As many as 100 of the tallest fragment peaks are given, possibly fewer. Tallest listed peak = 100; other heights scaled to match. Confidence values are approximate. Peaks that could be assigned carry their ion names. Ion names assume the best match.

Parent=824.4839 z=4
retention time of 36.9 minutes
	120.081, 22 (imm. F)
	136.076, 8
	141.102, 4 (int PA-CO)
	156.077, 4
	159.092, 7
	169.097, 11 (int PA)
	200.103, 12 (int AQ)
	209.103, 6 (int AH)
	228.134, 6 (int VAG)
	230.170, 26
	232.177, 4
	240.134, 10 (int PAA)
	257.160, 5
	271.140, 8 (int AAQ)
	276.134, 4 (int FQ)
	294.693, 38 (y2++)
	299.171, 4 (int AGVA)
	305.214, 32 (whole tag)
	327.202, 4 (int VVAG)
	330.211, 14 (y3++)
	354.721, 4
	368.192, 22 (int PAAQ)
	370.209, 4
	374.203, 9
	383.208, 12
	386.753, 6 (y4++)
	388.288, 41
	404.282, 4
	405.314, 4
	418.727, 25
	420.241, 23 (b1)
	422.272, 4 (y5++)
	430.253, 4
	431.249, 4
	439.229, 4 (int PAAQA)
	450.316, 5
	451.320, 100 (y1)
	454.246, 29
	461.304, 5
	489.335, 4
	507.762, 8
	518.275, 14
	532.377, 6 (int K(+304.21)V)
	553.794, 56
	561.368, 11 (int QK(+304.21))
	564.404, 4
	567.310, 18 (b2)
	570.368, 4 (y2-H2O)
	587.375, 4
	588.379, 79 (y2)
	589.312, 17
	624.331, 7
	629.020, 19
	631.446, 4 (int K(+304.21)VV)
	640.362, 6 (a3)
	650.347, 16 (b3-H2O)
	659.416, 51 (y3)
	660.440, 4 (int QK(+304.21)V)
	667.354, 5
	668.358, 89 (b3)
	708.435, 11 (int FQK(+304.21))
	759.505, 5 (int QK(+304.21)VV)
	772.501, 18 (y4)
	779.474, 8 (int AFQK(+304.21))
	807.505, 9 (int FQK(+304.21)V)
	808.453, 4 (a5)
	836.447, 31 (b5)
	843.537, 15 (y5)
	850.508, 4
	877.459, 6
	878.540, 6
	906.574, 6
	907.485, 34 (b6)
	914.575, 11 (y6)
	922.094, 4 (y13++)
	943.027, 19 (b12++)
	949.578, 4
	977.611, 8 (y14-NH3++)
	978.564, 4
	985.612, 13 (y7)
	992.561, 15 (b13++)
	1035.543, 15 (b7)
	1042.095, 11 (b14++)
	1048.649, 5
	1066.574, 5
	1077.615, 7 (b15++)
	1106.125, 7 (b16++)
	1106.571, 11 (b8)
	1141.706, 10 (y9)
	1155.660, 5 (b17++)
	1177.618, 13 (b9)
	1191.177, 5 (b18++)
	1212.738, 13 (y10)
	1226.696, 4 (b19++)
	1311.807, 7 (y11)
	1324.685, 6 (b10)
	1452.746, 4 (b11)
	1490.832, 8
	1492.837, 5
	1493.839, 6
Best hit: (+304.21)-DFTPAAQAAFQK(+304.21)VVAGVAAALAHK(+304.21)
Chance of being right: 99%
Molecular formula: C133[13C]21H247N33[15N]6O39
Monoisotopic mass: 3293.9070 Da
Share of listed intensity explained: 70%
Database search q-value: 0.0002
Measured neutral mass: 3293.906 Da
Residues the ladder does not order: P4-A5

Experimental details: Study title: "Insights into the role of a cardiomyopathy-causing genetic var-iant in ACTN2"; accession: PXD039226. The material is from Mus musculus. Recorded for this sample: strain: C57BL/6J; material: embryonic heart ventricle; time: embryonic day 15.5; multiplexed genotypes: wild type and homozygous Actn2 p.Met228Thr (6 each). The protease here was trypsin. Instrument | Q Exactive HF.